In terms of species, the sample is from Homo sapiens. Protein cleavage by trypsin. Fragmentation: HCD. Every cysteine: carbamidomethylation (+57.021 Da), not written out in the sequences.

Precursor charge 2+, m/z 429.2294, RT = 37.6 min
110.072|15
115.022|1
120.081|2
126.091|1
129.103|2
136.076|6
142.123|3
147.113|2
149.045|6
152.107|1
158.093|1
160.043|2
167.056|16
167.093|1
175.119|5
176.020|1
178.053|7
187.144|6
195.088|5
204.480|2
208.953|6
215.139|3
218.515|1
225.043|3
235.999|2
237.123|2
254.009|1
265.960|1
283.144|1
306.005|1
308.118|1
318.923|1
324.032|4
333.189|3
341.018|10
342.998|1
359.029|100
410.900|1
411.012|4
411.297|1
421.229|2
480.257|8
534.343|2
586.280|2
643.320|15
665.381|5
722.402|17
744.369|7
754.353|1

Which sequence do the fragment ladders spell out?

Precursor neutral mass is 856.444 Da (m/z 429.2294, charge state 2+).

Start at 19.018 (water plus a proton) and follow the y series from the C-terminus:
y1 175.119: +156.101 = R
y3 333.189: +158.070 = a gap consistent with A + S, or G + T
y4 480.257: +147.068 = F
y5 643.320: +163.063 = Y
y6 744.369: +101.049 = T
Interval from the last y ion to the full peptide (MH+): 113.08 = L/I

Putting the steps together: LTYF[158.070]R. This is not a full sequence. Mass does not tell L from I, so L stands for either.

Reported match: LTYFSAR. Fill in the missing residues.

158.070 = SA (calculated 158.069)
Whole peptide: calculated 856.444 Da, measured 856.444.

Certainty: confident
Interpreted peaks:
Imm-F: 120.081
Imm-Y: 136.076
y1-NH3: 158.093
y1: 175.119
a2: 187.144
b2: 215.139
y3: 333.189
y4: 480.257
y5: 643.320
y6: 744.369